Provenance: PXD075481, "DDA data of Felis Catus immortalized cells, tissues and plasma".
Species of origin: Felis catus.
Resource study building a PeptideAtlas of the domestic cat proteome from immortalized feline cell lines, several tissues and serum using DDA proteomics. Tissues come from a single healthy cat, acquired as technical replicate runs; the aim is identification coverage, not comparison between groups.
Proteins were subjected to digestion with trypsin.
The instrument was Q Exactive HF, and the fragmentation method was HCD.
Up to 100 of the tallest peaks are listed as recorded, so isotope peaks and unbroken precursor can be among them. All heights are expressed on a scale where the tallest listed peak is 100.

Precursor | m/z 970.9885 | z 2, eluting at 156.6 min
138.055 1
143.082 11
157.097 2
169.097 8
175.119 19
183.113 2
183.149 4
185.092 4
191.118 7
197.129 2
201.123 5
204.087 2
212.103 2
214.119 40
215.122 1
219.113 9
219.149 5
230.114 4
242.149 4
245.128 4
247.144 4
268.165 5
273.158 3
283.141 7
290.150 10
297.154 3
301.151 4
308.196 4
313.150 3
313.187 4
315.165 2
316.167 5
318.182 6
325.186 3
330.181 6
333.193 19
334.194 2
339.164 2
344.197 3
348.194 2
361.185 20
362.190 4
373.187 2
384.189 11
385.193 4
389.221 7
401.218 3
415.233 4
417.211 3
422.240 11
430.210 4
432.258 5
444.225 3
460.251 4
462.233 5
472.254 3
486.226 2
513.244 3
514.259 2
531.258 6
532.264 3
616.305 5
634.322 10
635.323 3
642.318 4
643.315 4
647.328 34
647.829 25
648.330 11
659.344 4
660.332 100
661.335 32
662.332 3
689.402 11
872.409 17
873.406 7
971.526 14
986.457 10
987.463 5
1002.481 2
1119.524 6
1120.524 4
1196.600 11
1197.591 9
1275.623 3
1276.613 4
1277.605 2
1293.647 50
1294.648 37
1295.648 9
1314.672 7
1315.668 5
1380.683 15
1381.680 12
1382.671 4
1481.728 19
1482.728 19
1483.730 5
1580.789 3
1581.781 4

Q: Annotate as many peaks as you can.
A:
- y1, 175.119
- y2, 290.150
- y4, 462.233
- y6, 660.332
- y8, 872.409
- y9, 986.457
- y11, 1196.600
- y12, 1293.647
- y12^2+, 647.328
- y13, 1380.683
- y14, 1481.728
- b2, 143.082
- b3, 214.119
- b4, 361.185
- b5, 460.251
- b16, 1580.789
- y4-18, 444.225
- y6-18, 642.318
- y12-18, 1275.623
- y12-17, 1276.613
- a4, 333.193
- a5, 432.258
- int(SP-28), 157.097
- int(VT-18), 183.113
- int(SP), 185.092
- int(AF-28), 191.118
- int(VT), 201.123
- int(NP), 212.103
- int(AF), 219.113
- int(FV-28), 219.149
- int(FV), 247.144
- int(PPI), 308.196
- int(AFV), 318.182
- int(PIN), 325.186
- int(FVT-18), 330.181
- int(FVT), 348.194
- int(AAFV), 389.221
- int(PPIN), 422.240
- int(PPINPD), 634.322
- b3 isotope, 215.122
- a4 isotope, 334.194
- b4 isotope, 362.190
- int(PPINPD) isotope, 635.323
- y12^2+ isotope, 647.829
- y12^2+ 2nd isotope, 648.330
- y6 isotope, 661.335
- y8 isotope, 873.406
- y9 isotope, 987.463
- y12 isotope, 1294.648
- y12 2nd isotope, 1295.648
- y13 isotope, 1381.680
- y14 isotope, 1482.728
- y14 2nd isotope, 1483.730
- b16 isotope, 1581.781

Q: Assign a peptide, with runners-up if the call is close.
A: AAAFVTSPPINPDPTTADR, probability 0.99

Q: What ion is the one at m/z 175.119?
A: Identity of m/z 175.119: y1 - the last residue (R), charge 1+.

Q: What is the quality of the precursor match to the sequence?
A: Against the calculated m/z of 970.9893, the error is -0.8 ppm.